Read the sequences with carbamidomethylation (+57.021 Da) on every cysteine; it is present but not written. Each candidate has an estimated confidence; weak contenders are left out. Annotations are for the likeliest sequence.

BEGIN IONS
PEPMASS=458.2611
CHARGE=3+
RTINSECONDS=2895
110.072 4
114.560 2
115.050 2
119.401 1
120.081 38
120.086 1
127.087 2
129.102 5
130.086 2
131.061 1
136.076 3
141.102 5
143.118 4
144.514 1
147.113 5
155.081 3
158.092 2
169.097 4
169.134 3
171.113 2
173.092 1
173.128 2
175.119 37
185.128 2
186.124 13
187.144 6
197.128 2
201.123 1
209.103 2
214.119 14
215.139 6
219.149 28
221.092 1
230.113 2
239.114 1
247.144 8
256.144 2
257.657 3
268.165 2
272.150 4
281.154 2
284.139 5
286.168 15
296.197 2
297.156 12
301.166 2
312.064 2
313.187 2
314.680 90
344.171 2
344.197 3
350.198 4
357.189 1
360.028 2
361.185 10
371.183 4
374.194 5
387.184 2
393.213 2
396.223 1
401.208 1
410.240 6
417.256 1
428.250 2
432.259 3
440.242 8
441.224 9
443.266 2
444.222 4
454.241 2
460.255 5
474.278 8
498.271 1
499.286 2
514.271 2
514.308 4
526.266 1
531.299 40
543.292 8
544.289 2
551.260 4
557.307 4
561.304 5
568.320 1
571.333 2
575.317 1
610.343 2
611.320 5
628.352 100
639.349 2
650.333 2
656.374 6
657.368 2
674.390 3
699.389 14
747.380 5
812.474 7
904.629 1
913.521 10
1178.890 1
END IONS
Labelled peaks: 175.12 is y1, 417.26 is y2, 474.28 is y3, 531.30 is y4, 628.35 is y5, 314.68 is y5++, 699.39 is y6, 350.20 is y6++, 812.47 is y7, 913.52 is y8, 247.14 is b2, 361.19 is b3, 460.26 is b4, 561.30 is b5, 674.39 is b6, 158.09 is y1-NH3, 514.27 is y4-NH3, 611.32 is y5-NH3, 543.29 is b5-H2O, 656.37 is b6-H2O, 219.15 is a2, 432.26 is a4, 115.05 is internal-GG, 127.09 is internal-PG-CO, 141.10 is internal-AP-CO, 155.08 is internal-PG, 169.10 is internal-AP, 173.13 is internal-VT-CO, 185.13 is internal-LA, 186.12 is internal-VN-CO, 187.14 is internal-TL-CO, 197.13 is internal-TL-H2O, 201.12 is internal-VT, 214.12 is internal-VN, 215.14 is internal-TL, 313.19 is internal-VNV, 357.19 is internal-GGK(+114.04), 428.25 is internal-NVTL, 454.24 is internal-PGGK(+114.04), 120.08 is immonium F
Call: FVNVTLAPGGK(+114.04)R (0.99)
Mods: a diglycine remnant of ubiquitin on K11
Chemical formula: C61H101N19O17
Calculated mass: 1371.7623 Da
Intensity explained: 74%
Bonds covered: 10 of 11
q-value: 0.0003
Source protein: 40S ribosomal protein S30 (A0A0F7SP60)
Residues: 44-55
Species: Phaffia rhodozyma
Observed mass: 1371.761 Da

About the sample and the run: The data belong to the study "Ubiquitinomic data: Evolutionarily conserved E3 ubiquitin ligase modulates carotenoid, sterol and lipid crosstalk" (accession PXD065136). Species sampled: Phaffia rhodozyma. The sample: strain: CBS 6938; material: cells; time: 12 h culture; extract: K-ε-GG ubiquitin remnant peptide enrichment. Digestion enzyme: trypsin. Recorded with HCD fragmentation (instrument: Q Exactive HF-X).